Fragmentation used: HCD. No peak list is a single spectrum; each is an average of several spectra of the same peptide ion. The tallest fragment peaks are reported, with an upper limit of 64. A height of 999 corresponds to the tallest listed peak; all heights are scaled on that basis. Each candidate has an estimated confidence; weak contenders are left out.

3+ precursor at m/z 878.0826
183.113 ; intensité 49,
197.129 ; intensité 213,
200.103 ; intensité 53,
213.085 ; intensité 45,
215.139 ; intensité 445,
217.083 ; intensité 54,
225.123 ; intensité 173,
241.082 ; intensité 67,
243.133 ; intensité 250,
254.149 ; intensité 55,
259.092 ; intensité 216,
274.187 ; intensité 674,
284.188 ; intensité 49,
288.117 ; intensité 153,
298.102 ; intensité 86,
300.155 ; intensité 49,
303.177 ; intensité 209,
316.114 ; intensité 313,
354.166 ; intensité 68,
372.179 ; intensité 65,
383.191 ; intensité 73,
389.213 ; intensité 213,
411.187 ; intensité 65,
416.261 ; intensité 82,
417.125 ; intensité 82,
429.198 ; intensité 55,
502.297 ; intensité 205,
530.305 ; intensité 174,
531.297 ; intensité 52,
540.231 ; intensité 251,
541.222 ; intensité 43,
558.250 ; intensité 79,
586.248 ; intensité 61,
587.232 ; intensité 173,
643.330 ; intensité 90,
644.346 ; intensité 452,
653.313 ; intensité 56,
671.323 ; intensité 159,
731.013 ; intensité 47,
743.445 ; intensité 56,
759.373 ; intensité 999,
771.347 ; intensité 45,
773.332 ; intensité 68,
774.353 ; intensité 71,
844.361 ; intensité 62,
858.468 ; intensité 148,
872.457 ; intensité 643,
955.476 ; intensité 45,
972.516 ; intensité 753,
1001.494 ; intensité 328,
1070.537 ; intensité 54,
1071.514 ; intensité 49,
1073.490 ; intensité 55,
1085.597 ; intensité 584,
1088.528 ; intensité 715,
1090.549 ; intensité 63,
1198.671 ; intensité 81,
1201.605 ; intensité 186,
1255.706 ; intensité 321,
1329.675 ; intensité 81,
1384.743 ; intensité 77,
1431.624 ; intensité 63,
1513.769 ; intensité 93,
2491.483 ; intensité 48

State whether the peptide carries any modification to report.
Yes. To report: deamidation on N1, deamidation on N3 and deamidation on N20.

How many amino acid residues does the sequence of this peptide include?
Number of residues: 25.

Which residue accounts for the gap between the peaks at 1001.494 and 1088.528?
Peak-to-peak difference 87.034; matches serine (S), residue mass 87.032.

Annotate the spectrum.
303.18 -> y2, 416.26 -> y3, 530.31 -> y4, 644.35 -> y5, 759.37 -> y6, 872.46 -> y7, 1001.49 -> y8, 1088.53 -> y9, 1201.61 -> y10, 1329.68 -> y12, 417.13 -> b4, 587.23 -> b6, 773.33 -> b8, 844.36 -> b9, 1431.62 -> b15, 1071.51 -> y9-NH3, 288.12 -> int TEG

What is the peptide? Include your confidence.
N(deam)AN(deam)DGISVAQTTEGALSEIN(deam)NNLQR
Conf.: 95%
Runners-up: none

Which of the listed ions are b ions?
b4, b6, b8, b9 and b15.

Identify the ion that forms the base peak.
m/z 759.373: y6, the last 6 residues (NNNLQR), charge 1+.

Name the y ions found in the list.
y2, y3, y4, y5, y6, y7, y8, y9, y10 and y12.